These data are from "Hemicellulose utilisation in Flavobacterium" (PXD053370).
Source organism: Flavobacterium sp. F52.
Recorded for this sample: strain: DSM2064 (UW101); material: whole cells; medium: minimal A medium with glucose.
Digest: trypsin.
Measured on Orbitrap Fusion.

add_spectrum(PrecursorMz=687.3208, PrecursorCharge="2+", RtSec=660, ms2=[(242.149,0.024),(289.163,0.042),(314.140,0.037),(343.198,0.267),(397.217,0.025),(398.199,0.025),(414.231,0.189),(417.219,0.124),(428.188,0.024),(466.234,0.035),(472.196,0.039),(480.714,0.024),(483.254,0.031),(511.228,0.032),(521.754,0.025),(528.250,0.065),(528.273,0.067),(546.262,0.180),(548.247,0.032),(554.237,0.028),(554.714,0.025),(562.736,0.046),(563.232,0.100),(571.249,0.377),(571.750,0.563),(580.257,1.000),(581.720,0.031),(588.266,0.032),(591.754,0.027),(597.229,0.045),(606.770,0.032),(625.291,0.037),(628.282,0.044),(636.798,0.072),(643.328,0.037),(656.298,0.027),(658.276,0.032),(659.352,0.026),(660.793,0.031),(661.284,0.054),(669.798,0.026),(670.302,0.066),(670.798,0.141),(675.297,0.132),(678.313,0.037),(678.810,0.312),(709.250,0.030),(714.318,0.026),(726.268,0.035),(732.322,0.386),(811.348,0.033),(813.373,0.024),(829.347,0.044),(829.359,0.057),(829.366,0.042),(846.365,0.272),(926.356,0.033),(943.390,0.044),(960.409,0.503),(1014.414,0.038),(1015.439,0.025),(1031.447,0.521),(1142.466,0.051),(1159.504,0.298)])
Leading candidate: TIQANNGEEGANR (high, 99%)
Monoisotopic mass: 1372.6331 Da
Intensity explained: 82%
Precursor neutral mass: 1372.627 Da
Peaks accounted for: int IQ = 242.149 | y2+ = 289.163 | b3+ = 343.198 | b4+ = 414.231 | y4+ = 417.219 | int QANN = 428.188 | y9-NH3++ = 472.196 | y9++ = 480.714 | y5-H2O+ = 528.250 | b5+ = 528.273 | y5+ = 546.262 | y11-H2O++ = 571.249 | y11-NH3++ = 571.750 | y11++ = 580.257 | b6-NH3+ = 625.291 | y12-NH3++ = 628.282 | y12++ = 636.798 | y6-NH3+ = 658.276 | y6+ = 675.297 | precursor-H2O++ = 678.313 | precursor-NH3++ = 678.810 | y7-H2O+ = 714.318 | y7+ = 732.322 | b8-NH3+ = 811.348 | y8-NH3+ = 829.347 | y8+ = 846.365 | y9-NH3+ = 943.390 | y9+ = 960.409 | y10-NH3+ = 1014.414 | y10+ = 1031.447 | y11-NH3+ = 1142.466 | y11+ = 1159.504